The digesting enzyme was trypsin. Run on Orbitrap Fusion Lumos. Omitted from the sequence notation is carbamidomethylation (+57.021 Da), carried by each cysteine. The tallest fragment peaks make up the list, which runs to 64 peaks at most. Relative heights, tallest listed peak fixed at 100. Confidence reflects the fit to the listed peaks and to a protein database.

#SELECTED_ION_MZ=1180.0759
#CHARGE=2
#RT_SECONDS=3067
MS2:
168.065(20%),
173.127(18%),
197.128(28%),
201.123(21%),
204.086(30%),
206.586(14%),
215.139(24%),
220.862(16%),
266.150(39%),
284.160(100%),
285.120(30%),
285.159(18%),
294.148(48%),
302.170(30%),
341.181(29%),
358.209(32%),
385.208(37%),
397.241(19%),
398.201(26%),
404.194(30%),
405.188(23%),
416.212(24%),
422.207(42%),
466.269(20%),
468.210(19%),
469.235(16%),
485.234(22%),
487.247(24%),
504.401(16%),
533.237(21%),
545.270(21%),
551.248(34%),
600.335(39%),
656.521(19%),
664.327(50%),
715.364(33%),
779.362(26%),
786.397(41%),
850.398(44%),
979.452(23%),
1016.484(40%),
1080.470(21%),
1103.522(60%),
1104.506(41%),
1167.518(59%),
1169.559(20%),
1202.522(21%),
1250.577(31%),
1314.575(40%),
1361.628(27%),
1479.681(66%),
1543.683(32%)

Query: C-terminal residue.
It is lysine (K).

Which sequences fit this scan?
LTSLTNSVTQFSTEADLEQM(+15.99)K
P(correct): 0.99

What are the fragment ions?
173.127 internal SL-CO
197.128 b2-H2O
201.123 internal SL
215.139 b2
284.160 b3-H2O
294.148 y2
302.170 b3
358.209 y3-CH4SO
397.241 b4-H2O
404.194 y3-H2O
405.188 y3-NH3
416.212 internal SLTN
422.207 y3
487.247 y4-CH4SO
533.237 y4-H2O
551.248 y4
600.335 y5-CH4SO
664.327 y5
715.364 y6-CH4SO
779.362 y6
786.397 y7-CH4SO
850.398 y7
979.452 y8
1016.484 y9-CH4SO
1080.470 y9
1103.522 y10-CH4SO
1167.518 y10
1314.575 y11
1543.683 y13

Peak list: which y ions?
y2, y3, y4, y5, y6, y7, y8, y9, y10, y11 and y13.

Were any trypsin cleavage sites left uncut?
None.

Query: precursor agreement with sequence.
That is an error of +4.7 ppm, since the calculated m/z is 1180.0703.

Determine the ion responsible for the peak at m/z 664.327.
It is y5 at m/z 664.327: the last 5 residues (LEQMK), charge 1+.